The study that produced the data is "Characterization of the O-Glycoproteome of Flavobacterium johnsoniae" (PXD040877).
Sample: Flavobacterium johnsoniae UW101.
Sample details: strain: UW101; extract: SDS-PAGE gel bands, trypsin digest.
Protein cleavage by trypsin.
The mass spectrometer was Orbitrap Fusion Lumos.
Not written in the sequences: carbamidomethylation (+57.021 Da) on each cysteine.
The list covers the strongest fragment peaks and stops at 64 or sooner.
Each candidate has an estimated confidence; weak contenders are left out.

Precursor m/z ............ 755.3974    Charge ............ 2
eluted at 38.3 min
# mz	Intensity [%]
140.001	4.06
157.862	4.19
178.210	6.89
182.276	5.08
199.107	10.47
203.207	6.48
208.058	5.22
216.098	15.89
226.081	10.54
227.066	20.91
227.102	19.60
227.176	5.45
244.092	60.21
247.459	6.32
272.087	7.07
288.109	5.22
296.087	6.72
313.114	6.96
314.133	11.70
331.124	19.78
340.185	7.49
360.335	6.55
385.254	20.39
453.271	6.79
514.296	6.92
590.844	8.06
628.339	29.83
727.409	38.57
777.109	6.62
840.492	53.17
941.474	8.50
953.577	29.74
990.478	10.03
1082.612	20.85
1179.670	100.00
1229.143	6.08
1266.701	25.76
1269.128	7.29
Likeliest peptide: NESPEILVNEPLR
ID confidence: confident
Close rivals: none close
Mass error: -2.1 ppm | Share of listed intensity explained: 83% | Cleavages seen: 9 of 12
Explained peaks: 199.107 is internal PE-CO; 216.098 is a2; 226.081 is b2-H2O; 227.066 is b2-NH3; 227.102 is internal PE; 227.176 is internal IL; 244.092 is b2; 313.114 is b3-H2O; 314.133 is internal ESP; 331.124 is b3; 340.185 is internal PEI; 385.254 is y3; 453.271 is internal PEIL; 514.296 is y4; 628.339 is y5; 727.409 is y6; 840.492 is y7; 953.577 is y8; 1082.612 is y9; 1179.670 is y10; 1266.701 is y11